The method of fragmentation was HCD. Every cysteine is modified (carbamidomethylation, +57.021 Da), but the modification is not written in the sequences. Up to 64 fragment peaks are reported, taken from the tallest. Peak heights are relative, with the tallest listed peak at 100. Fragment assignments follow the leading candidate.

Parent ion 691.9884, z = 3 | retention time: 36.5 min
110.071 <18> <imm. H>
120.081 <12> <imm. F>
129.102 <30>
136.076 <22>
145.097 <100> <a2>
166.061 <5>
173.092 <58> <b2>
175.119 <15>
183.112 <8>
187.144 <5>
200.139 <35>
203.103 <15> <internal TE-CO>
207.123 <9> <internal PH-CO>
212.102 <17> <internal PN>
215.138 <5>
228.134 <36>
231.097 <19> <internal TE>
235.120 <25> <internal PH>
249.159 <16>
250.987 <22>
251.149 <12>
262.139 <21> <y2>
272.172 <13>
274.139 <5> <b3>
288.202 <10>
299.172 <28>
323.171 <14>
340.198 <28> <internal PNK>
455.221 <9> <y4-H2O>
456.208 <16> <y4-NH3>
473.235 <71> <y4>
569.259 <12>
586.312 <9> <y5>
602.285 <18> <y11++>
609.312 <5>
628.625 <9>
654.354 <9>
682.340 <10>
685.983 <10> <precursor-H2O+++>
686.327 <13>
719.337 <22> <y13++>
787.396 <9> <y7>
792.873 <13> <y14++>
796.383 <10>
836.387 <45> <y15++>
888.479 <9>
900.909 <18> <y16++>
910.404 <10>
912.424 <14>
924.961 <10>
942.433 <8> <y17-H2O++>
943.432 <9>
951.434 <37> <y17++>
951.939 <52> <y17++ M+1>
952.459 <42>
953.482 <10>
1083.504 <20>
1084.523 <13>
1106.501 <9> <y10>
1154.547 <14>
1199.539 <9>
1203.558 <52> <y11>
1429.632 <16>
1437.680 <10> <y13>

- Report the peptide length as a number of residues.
  19 residues long.

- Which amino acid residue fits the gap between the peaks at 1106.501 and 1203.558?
  The distance between the peaks is 97.057, which fits the residue mass of proline (P), 97.053.

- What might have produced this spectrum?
  TATESFPHPGFN[Deamidated]NSLPNKD (confidence 95%)